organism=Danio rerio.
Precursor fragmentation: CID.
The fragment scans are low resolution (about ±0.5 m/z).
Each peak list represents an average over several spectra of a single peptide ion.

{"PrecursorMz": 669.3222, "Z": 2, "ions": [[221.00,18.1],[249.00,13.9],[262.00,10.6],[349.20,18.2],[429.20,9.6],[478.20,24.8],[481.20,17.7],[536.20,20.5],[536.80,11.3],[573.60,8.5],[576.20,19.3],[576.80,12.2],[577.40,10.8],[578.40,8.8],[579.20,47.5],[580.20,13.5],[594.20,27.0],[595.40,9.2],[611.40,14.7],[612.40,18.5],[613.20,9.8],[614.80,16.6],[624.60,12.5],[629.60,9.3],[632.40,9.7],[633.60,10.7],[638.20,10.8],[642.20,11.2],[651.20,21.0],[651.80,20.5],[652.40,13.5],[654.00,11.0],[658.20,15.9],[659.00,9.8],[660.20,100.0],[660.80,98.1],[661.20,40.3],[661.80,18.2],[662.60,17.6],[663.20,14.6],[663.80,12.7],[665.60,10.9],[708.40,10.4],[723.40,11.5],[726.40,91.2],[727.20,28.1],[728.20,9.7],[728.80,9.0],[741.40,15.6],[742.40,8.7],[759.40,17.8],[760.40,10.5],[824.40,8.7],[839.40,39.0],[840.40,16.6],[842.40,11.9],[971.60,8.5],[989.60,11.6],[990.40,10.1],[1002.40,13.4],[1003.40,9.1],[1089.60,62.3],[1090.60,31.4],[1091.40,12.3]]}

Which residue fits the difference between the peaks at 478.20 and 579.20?
Gap: 101.00 | Match: threonine (T) | Residue mass: 101.05

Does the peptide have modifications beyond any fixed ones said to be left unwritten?
No, nothing to report.

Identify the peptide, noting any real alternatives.
TFSYLFTESSR - 99%

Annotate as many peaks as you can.
- b2, 249.00
- y3, 349.20
- y4, 478.20
- b4-H2O, 481.20
- y5, 579.20
- y5 13C, 580.20
- b5, 612.40
- prec-H2O++, 660.20
- y6-H2O, 708.40
- y6, 726.40
- b6-H2O, 741.40
- b6-H2O 13C, 742.40
- b6, 759.40
- b6 13C, 760.40
- y7, 839.40
- y7 13C, 840.40
- b7-H2O, 842.40
- b8, 989.60
- y8, 1002.40
- y8 13C, 1003.40
- y9, 1089.60
- y9 13C, 1090.60

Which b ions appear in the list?
b2, b5, b6 and b8.

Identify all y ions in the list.
y3, y4, y5, y6, y7, y8 and y9.

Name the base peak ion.
The signal at m/z 660.20 is annotated prec-H2O++: the whole peptide after loss of water.